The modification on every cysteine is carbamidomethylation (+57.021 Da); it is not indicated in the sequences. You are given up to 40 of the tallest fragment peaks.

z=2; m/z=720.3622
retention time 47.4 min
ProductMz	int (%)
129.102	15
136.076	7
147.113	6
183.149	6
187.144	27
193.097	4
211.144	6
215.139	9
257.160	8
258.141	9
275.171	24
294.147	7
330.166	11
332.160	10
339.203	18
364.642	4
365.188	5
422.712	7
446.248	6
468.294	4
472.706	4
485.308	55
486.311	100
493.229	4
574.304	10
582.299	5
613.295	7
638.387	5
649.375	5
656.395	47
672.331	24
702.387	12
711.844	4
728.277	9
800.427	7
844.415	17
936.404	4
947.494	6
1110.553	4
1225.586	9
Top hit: TIDYFKPGDQQK (very strong)
Matched intensity: 32%; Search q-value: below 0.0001; Neutral mass: 1438.710 Da; Stretches of unproven order: T1-I2, P7-Q10
Peak annotations: 129.102: y1-H2O | 136.076: imm Y | 147.113: y1 | 187.144: a2 | 215.139: b2 | 257.160: y2-H2O | 275.171: y2 | 330.166: b3 | 493.229: b4 | 613.295: y10++ | 672.331: y6 | 711.844: prec-NH3++ | 800.427: y7 | 947.494: y8 | 1110.553: y9 | 1225.586: y10

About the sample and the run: Protease: trypsin. Measured on Orbitrap Exploris 480 (HCD).